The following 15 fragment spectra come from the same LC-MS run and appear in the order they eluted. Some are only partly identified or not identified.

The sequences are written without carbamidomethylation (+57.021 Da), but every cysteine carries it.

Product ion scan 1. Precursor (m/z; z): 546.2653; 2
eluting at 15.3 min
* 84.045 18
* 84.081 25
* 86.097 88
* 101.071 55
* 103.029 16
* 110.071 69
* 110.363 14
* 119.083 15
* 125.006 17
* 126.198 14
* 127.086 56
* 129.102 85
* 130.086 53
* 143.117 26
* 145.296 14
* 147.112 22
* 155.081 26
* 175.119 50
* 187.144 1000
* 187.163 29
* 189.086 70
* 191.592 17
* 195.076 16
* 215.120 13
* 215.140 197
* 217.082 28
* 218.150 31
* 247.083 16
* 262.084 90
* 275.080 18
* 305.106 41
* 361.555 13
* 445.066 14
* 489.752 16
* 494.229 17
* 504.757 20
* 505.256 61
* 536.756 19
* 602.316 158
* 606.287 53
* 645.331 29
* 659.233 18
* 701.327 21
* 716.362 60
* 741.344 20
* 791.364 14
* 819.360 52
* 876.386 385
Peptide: TLGGCPTGEAK via the M+1 peak
Match confidence: 99%
Assignments: 147.11 -> y_1+, 218.15 -> y_2+, 505.26 -> y_5+, 602.32 -> y_6+, 819.36 -> y_8+, 876.39 -> y_9+, 215.14 -> b_2+, 129.10 -> y_1-H2O+, 130.09 -> y_1-NH3+, 187.14 -> a_2+, 536.76 -> prec-H2O++, 275.08 -> internal GGC, 84.05 -> imm(E-H2O), 84.08 -> imm(K-NH3), 86.10 -> imm(L/I)

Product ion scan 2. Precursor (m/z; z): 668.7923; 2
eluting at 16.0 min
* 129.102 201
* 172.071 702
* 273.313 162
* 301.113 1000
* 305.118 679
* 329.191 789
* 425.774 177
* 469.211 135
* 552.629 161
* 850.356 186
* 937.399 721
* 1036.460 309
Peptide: NGEVSQDYN[Deamidated]GPR
Match confidence: 90%
Assignments: 329.19 -> y_3+, 850.36 -> y_7+, 937.40 -> y_8+, 1036.46 -> y_9+, 172.07 -> b_2+, 301.11 -> b_3+

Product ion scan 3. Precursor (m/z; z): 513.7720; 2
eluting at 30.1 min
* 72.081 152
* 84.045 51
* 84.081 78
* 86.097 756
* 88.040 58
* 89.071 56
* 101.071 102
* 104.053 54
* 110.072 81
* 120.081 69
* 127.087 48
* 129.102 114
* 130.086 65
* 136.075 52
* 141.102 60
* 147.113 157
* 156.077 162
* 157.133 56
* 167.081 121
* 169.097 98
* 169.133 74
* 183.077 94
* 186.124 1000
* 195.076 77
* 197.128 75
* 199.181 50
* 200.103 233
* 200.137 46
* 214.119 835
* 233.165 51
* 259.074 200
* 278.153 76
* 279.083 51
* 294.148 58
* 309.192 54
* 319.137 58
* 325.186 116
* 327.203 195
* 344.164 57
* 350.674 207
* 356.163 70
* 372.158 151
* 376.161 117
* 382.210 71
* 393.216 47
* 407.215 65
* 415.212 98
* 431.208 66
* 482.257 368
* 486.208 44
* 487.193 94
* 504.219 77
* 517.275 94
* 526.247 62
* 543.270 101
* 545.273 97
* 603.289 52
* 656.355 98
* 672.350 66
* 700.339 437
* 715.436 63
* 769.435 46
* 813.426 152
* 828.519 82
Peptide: NVLPVQGYH
Match confidence: 99%
Assignments: 156.08 -> y_1+, 319.14 -> y_2+, 376.16 -> y_3+, 504.22 -> y_4+, 603.29 -> y_5+, 700.34 -> y_6+, 350.67 -> y_6++, 813.43 -> y_7+, 407.22 -> y_7++, 214.12 -> b_2+, 327.20 -> b_3+, 486.21 -> y_4-H2O+, 487.19 -> y_4-NH3+, 309.19 -> b_3-H2O+, 186.12 -> a_2+, 169.13 -> internal PV-CO, 197.13 -> internal PV, 325.19 -> internal PVQ, 382.21 -> internal PVQG, 545.27 -> internal PVQGY, 72.08 -> imm(V), 84.05 -> imm(Q-NH3), 86.10 -> imm(L/I), 101.07 -> imm(Q), 110.07 -> imm(H), 136.08 -> imm(Y)

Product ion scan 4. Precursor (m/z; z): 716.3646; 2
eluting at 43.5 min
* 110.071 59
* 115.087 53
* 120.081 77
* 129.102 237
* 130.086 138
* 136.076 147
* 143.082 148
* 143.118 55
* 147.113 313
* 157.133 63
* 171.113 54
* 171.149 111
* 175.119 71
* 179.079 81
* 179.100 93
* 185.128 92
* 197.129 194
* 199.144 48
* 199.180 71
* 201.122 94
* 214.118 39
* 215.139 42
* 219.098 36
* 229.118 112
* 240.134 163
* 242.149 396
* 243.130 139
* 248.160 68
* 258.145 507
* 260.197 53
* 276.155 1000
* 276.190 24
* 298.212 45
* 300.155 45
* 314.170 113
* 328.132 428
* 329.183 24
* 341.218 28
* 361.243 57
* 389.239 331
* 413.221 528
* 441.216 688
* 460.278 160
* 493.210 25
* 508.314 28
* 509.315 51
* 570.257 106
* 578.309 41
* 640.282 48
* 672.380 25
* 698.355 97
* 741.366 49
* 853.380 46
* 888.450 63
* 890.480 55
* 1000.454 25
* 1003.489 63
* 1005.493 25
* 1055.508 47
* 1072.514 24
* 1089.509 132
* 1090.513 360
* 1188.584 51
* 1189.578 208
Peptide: AAVVSDSEYFLTK via the M+2 peak
Match confidence: 99%
Assignments: 147.11 -> y_1+, 248.16 -> y_2+, 361.24 -> y_3+, 508.31 -> y_4+, 1089.51 -> y_9+, 1188.58 -> y_10+, 143.08 -> b_2+, 242.15 -> b_3+, 341.22 -> b_4+, 129.10 -> y_1-H2O+, 130.09 -> y_1-NH3+, 115.09 -> a_2+, 120.08 -> imm(F), 136.08 -> imm(Y), 509.32 -> y_4+ isotope, 1090.51 -> y_9+ isotope, 1189.58 -> y_10+ isotope

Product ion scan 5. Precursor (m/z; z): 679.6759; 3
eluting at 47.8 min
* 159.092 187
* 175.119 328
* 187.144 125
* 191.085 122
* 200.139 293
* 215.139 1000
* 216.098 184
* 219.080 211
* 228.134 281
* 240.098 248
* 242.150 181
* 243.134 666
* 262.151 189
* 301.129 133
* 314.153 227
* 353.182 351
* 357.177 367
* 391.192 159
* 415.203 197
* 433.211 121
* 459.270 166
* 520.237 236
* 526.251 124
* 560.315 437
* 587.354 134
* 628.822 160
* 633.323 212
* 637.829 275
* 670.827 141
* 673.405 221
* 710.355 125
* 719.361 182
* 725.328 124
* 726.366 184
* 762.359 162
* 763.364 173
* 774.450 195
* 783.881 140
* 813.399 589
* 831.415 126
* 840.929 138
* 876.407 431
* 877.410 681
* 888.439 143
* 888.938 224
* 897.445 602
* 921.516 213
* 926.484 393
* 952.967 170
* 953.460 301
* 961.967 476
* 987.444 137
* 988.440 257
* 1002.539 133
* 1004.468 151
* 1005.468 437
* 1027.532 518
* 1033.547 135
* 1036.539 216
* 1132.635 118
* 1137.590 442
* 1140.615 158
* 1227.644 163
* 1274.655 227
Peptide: IENLEYHTDFTLTNAVR via the M+1 peak
Match confidence: 99%
Assignments: 175.12 -> y_1+, 459.27 -> y_4+, 560.32 -> y_5+, 673.41 -> y_6+, 774.45 -> y_7+, 921.52 -> y_8+, 1036.54 -> y_9+, 1137.59 -> y_10+, 1274.66 -> y_11+, 637.83 -> y_11++, 719.36 -> y_12++, 783.88 -> y_13++, 897.45 -> y_15++, 961.97 -> y_16++, 243.13 -> b_2+, 357.18 -> b_3+, 628.82 -> y_11-H2O++, 710.36 -> y_12-H2O++, 831.42 -> y_14-H2O++, 888.44 -> y_15-H2O++, 888.94 -> y_15-NH3++, 952.97 -> y_16-H2O++, 953.46 -> y_16-NH3++, 215.14 -> a_2+, 200.14 -> internal NL-CO, 216.10 -> internal TN, 228.13 -> internal NL, 301.13 -> internal YH, 520.24 -> internal NLEY

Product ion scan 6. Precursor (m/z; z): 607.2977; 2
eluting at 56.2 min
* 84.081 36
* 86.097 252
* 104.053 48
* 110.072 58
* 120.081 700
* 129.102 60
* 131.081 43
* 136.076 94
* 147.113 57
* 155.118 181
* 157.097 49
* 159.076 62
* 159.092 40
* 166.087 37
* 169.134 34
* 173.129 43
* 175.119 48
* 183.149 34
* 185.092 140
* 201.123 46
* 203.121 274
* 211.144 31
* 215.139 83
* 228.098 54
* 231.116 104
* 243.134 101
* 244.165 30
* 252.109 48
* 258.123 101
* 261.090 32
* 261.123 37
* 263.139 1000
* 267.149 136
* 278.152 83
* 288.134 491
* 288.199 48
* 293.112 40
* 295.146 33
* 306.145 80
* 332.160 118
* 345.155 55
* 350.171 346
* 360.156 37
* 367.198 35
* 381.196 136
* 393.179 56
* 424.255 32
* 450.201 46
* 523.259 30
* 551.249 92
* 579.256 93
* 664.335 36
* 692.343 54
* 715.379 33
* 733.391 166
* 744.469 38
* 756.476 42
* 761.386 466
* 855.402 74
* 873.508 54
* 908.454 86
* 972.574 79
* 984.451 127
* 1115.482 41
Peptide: GTFFPLTGMS[Formyl]K
Match confidence: 85%
Assignments: 147.11 -> y_1+, 393.18 -> y_3+, 450.20 -> y_4+, 551.25 -> y_5+, 664.34 -> y_6+, 761.39 -> y_7+, 381.20 -> y_7++, 908.45 -> y_8+, 159.08 -> b_2+, 306.15 -> b_3+, 129.10 -> y_1-H2O+, 288.13 -> b_3-H2O+, 131.08 -> a_2+, 278.15 -> a_3+, 84.08 -> imm(K-NH3), 86.10 -> imm(L/I), 104.05 -> imm(M), 120.08 -> imm(F)

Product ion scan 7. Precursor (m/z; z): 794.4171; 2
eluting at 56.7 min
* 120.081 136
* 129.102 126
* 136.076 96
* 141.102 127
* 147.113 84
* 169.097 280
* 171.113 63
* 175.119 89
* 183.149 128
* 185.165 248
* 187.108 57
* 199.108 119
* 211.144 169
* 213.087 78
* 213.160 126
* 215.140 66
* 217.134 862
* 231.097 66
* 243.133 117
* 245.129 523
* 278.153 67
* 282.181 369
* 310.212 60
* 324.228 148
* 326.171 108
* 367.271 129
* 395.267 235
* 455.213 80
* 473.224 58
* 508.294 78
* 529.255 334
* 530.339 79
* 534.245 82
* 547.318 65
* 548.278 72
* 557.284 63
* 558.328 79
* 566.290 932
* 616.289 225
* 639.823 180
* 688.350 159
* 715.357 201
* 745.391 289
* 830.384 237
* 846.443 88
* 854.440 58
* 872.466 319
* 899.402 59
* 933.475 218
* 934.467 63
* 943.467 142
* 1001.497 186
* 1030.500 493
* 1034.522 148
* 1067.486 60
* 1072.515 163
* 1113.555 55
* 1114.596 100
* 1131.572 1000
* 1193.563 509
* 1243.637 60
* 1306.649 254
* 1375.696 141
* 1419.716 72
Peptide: ETIELEPLDGTLEK via the M+1 peak
Match confidence: 90%
Assignments: 147.11 -> y_1+, 547.32 -> y_5+, 872.47 -> y_8+, 1001.50 -> y_9+, 1114.60 -> y_10+, 1243.64 -> y_11+, 231.10 -> b_2+, 473.22 -> b_4+, 715.36 -> b_6+, 129.10 -> y_1-H2O+, 213.09 -> b_2-H2O+, 326.17 -> b_3-H2O+, 455.21 -> b_4-H2O+

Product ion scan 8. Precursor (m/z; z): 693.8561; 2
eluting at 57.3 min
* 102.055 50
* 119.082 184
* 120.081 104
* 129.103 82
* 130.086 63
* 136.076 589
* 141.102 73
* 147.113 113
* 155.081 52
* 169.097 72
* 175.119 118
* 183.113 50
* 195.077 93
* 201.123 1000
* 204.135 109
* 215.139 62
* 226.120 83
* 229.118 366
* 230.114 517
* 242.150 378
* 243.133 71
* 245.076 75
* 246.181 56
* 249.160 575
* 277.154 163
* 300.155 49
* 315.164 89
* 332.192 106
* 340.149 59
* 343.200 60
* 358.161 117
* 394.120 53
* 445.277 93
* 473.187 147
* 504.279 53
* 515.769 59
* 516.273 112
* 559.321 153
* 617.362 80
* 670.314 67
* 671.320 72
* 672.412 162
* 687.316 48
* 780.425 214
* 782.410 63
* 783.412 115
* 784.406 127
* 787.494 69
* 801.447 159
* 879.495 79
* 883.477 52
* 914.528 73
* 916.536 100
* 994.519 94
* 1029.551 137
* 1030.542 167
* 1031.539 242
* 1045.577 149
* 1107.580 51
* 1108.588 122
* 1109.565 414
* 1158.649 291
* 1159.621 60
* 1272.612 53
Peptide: LYDDVYLELSR via the M+1 peak
Match confidence: 98%
Assignments: 175.12 -> y_1+, 504.28 -> y_4+, 617.36 -> y_5+, 780.43 -> y_6+, 879.50 -> y_7+, 994.52 -> y_8+, 1272.61 -> y_10+, 277.15 -> b_2+, 249.16 -> a_2+, 102.06 -> imm(E), 136.08 -> imm(Y)

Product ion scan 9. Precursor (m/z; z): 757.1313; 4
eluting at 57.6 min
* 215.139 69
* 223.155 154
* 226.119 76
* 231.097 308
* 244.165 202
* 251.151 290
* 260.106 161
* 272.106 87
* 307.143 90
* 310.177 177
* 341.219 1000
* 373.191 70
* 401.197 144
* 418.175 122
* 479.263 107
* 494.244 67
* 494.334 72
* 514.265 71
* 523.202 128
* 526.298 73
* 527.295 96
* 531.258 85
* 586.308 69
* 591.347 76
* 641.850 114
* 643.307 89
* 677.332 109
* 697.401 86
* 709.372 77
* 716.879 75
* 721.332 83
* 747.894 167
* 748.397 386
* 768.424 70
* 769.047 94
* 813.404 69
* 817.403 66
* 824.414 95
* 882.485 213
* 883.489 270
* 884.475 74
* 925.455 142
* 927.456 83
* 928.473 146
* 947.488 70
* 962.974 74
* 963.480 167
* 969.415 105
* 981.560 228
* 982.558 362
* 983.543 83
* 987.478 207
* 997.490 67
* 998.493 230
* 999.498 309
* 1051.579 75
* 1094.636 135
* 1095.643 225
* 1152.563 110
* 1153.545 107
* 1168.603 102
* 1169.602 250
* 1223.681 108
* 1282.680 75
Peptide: HLIDNKPEWYKELEEIYDKDGVYK via the M+1 peak
Match confidence: 90%
Assignments: 310.18 -> y_2+, 824.41 -> y_7+, 987.48 -> y_8+, 494.24 -> y_8++, 1152.56 -> y_18++, 925.46 -> y_22+++, 251.15 -> b_2+, 479.26 -> b_4+, 947.49 -> b_8+, 962.97 -> b_15++, 223.16 -> a_2+, 963.48 -> b_15++ isotope

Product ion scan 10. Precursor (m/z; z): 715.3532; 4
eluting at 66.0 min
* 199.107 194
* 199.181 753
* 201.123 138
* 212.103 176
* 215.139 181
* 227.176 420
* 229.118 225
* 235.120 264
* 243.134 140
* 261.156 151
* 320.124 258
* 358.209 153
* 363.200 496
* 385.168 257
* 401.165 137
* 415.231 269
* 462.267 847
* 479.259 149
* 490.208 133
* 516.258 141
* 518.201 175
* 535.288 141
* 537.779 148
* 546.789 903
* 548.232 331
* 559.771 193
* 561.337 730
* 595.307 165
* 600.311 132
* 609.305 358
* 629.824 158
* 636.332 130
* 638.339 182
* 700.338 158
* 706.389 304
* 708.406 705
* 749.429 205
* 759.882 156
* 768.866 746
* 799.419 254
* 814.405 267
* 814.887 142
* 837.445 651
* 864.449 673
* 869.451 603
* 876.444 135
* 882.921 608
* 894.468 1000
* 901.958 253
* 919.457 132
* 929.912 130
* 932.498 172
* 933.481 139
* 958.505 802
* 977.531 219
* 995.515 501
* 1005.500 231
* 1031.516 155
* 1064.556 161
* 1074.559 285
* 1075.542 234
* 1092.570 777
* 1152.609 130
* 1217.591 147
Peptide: HPPKNWGDVSVFGDLDPTGEFVVSTR via the M+2 peak
Match confidence: 99%
Assignments: 363.20 -> y_3+, 462.27 -> y_4+, 561.34 -> y_5+, 708.41 -> y_6+, 837.45 -> y_7+, 894.47 -> y_8+, 995.52 -> y_9+, 1092.57 -> y_10+, 546.79 -> y_10++, 235.12 -> b_2+, 1031.52 -> b_9+, 516.26 -> b_9++, 559.77 -> b_10++, 609.31 -> b_11++, 768.87 -> b_14++, 882.92 -> b_16++, 1074.56 -> y_10-H2O+, 1075.54 -> y_10-NH3+, 537.78 -> y_10-H2O++, 199.11 -> internal PT, 201.12 -> internal DL-CO, 229.12 -> internal DL, 320.12 -> internal FGD, 401.17 -> internal GDLD

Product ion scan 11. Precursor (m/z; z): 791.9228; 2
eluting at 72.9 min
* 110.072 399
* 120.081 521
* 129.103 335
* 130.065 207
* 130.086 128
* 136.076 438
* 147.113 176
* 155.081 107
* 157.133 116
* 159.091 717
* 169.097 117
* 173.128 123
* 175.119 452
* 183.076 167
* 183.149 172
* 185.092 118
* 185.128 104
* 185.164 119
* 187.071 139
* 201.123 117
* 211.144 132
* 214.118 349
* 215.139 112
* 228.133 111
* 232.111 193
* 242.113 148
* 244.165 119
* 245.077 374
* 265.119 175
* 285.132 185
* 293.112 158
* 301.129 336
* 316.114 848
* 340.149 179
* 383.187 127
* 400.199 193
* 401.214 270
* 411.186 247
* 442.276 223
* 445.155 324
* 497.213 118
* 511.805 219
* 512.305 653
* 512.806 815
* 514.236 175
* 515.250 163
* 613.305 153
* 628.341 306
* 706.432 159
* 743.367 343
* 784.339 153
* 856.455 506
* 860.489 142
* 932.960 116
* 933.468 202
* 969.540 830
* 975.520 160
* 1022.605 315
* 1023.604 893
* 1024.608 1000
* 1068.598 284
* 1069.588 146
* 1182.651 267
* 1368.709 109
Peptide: VNWNVLIDLNPER via the M+1 peak
Match confidence: 99%
Assignments: 175.12 -> y_1+, 401.21 -> y_3+, 515.25 -> y_4+, 628.34 -> y_5+, 743.37 -> y_6+, 856.46 -> y_7+, 969.54 -> y_8+, 1068.60 -> y_9+, 1182.65 -> y_10+, 1368.71 -> y_11+, 214.12 -> b_2+, 400.20 -> b_3+, 514.24 -> b_4+, 613.31 -> b_5+, 497.21 -> b_4-NH3+, 159.09 -> imm(W)

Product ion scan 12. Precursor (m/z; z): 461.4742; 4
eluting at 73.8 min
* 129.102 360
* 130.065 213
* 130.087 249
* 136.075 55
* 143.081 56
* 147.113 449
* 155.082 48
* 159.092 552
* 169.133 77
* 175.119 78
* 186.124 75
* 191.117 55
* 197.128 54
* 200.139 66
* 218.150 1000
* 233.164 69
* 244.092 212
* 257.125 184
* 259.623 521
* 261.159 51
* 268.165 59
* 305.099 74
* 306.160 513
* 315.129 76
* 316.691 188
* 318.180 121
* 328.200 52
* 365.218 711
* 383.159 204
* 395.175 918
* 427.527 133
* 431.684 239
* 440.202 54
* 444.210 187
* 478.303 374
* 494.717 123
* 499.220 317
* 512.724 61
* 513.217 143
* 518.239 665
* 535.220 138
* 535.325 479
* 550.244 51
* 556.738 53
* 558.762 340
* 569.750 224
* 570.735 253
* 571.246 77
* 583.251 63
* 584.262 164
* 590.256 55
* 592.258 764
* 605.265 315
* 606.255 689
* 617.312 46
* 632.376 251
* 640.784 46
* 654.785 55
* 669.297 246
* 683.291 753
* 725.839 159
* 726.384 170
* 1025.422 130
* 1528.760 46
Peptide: AANVEIEPYWPGLFAK with a calcium ion in place of two protons (+37.947 Da); the site is not settled
Match confidence: 90%
Assignments: 147.11 -> y_1+, 218.15 -> y_2+, 365.22 -> y_3+, 478.30 -> y_4+, 535.33 -> y_5+, 268.17 -> y_5++, 632.38 -> y_6+, 316.69 -> y_6++, 143.08 -> b_2+, 257.13 -> b_3+, 1025.42 -> b_9+, 129.10 -> y_1-H2O+, 130.09 -> y_1-NH3+, 200.14 -> y_2-H2O+, 318.18 -> internal GLF, 136.08 -> imm(Y), 159.09 -> imm(W)

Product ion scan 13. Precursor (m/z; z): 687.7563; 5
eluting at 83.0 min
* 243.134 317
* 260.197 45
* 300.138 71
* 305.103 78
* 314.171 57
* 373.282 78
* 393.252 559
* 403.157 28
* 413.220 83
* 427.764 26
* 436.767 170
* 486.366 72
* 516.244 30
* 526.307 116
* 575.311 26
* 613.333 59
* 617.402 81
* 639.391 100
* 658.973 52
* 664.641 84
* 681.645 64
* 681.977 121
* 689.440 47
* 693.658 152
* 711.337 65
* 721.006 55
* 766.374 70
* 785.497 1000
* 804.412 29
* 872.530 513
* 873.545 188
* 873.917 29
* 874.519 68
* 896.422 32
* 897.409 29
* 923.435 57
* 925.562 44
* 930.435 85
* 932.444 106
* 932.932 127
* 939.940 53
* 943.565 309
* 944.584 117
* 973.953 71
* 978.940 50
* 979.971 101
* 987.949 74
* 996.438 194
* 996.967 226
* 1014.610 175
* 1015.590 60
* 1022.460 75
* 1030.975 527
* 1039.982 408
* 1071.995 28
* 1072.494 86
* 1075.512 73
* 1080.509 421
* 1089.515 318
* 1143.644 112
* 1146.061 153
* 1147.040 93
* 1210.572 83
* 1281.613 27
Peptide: NSNSLIHWTLDSAEHSAQSVLEAASPAMILLK via the M+1 peak
Match confidence: 99%
Assignments: 260.20 -> y_2+, 373.28 -> y_3+, 486.37 -> y_4+, 617.40 -> y_5+, 785.50 -> y_7+, 393.25 -> y_7++, 872.53 -> y_8+, 436.77 -> y_8++, 943.57 -> y_9+, 1014.61 -> y_10+, 1143.64 -> y_11+, 403.16 -> b_4+, 516.24 -> b_5+, 766.37 -> b_7+, 1281.61 -> b_11+, 932.44 -> b_17++, 664.64 -> b_18+++, 1039.98 -> b_19++, 693.66 -> b_19+++, 1089.52 -> b_20++, 1146.06 -> b_21++, 1210.57 -> b_22++, 427.76 -> y_8-H2O++, 925.56 -> y_9-H2O+, 711.34 -> b_13-H2O++, 923.44 -> b_17-H2O++, 987.95 -> b_18-NH3++, 1030.98 -> b_19-H2O++, 1080.51 -> b_20-H2O++, 243.13 -> internal LE, 300.14 -> internal PAM, 314.17 -> internal LEA, 413.22 -> internal PAMI, 526.31 -> internal PAMIL, 639.39 -> internal PAMILL

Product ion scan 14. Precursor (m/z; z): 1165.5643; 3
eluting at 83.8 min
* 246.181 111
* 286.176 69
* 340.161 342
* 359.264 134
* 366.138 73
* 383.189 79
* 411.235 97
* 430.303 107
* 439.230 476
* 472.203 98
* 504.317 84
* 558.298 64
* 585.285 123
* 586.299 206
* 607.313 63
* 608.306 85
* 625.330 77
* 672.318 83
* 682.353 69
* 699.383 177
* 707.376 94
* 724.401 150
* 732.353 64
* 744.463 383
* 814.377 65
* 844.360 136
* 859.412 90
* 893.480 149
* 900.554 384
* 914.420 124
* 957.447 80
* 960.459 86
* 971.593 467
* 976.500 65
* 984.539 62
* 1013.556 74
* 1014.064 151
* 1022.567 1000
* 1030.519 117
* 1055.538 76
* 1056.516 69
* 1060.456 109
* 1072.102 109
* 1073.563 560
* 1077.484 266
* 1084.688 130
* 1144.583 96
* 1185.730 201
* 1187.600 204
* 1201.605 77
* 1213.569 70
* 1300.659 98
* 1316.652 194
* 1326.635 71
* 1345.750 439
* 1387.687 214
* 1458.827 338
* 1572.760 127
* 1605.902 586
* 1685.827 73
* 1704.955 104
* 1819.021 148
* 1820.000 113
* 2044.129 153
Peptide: DLGDALSNQYPGVESVYLNAAENPSCLQELVK via the M+1 peak
Match confidence: 90%
Assignments: 246.18 -> y_2+, 359.26 -> y_3+, 976.50 -> y_8+, 1073.56 -> y_9+, 1187.60 -> y_10+, 1316.65 -> y_11+, 1387.69 -> y_12+, 1572.76 -> y_14+, 1685.83 -> y_15+, 472.20 -> b_5+, 585.29 -> b_6+, 672.32 -> b_7+, 914.42 -> b_9+, 1077.48 -> b_10+, 1055.54 -> y_9-H2O+, 1060.46 -> b_10-NH3+, 383.19 -> internal PGVE

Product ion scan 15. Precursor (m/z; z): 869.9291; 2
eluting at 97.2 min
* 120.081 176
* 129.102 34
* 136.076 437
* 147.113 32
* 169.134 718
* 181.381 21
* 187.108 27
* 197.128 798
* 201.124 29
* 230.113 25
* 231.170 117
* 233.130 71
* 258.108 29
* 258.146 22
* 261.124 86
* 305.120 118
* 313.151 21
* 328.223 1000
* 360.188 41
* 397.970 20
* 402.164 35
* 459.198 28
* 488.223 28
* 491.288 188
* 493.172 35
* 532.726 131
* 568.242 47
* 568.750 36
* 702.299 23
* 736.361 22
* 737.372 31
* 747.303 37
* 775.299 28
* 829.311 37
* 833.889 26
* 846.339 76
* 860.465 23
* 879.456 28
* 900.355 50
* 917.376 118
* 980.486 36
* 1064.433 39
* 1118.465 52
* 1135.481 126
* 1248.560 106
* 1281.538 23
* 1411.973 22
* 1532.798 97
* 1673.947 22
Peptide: NTN[Deamidated]NCGIAAFALYPVL
Match confidence: 50%
Alternative assignments: NTNN[Deamidated]CGIAAFALYPVL (confidence 40%)
The doubt is over which residue is modified.
Assignments for the first candidate: 231.17 -> y_2+, 328.22 -> y_3+, 491.29 -> y_4+, 775.30 -> b_7+, 846.34 -> b_8+, 917.38 -> b_9+, 1064.43 -> b_10+, 1135.48 -> b_11+, 1248.56 -> b_12+, 829.31 -> b_8-NH3+, 900.36 -> b_9-NH3+, 1118.47 -> b_11-NH3+, 747.30 -> a_7+, 169.13 -> internal PV-CO, 197.13 -> internal PV, 233.13 -> internal YP-CO, 261.12 -> internal YP, 360.19 -> internal YPV, 120.08 -> imm(F), 136.08 -> imm(Y)

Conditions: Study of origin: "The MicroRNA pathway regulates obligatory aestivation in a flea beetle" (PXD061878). The sample under study is from Psylliodes chrysocephalus. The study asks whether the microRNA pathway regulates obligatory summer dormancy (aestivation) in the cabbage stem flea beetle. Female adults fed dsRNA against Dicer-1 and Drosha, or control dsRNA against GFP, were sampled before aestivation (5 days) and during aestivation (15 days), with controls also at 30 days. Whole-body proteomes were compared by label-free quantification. Proteins were cut into peptides with trypsin. Acquired on Q Exactive with HCD.